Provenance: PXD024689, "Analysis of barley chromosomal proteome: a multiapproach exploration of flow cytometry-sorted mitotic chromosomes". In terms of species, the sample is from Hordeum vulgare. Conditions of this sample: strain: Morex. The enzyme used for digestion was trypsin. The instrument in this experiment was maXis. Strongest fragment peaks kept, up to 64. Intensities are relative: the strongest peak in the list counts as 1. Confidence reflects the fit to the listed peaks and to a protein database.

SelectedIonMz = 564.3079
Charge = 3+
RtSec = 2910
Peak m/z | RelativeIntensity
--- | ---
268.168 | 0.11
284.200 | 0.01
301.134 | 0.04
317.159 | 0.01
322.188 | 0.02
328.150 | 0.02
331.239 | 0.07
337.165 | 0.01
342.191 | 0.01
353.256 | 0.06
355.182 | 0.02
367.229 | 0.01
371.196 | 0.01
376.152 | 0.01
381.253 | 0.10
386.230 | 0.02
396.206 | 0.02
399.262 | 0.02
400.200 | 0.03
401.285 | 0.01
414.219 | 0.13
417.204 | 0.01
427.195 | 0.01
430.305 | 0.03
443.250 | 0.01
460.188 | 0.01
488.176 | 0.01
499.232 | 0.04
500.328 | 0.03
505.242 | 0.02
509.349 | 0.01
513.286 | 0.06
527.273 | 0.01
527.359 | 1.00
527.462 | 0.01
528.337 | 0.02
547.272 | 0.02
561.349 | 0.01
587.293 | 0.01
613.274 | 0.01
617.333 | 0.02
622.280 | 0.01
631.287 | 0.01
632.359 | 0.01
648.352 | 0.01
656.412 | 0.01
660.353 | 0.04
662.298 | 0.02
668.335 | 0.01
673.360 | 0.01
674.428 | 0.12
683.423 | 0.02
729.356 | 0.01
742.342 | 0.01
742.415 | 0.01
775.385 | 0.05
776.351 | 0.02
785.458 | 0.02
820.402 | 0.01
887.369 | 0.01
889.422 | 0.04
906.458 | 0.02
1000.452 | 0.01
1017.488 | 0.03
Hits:
- IYHVFDNQFPVAIK (almost certain)
PTMs: none | Calculated monoisotopic mass: 1689.8879 Da | Intensity explained: 75% | Bonds covered: 9 of 13 | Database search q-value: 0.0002 | Protein match: Dynamin-related protein 5A (LOC123449719, A0A8I6X6U8) | Protein's organism: Hordeum vulgare | Order not fixed by the main ion series: I1-H3, A12-K14
Peak assignments: y_3 = 331.239, y_4 = 430.305, y_5 = 527.359, y_6 = 674.428, b_3 = 414.219, b_4 = 513.286, b_5 = 660.353, b_6 = 775.385, b_7 = 889.422, b_8 = 1017.488, y_7-NH3 = 785.458, b_3-H2O = 396.206, b_8-NH3 = 1000.452, a_5 = 632.359, int. PVA = 268.168, int. VAI = 284.200, int. YH = 301.134, int. PVAI = 381.253, int. YHV = 400.200, int. HVFD = 499.232, int. YHVF = 547.272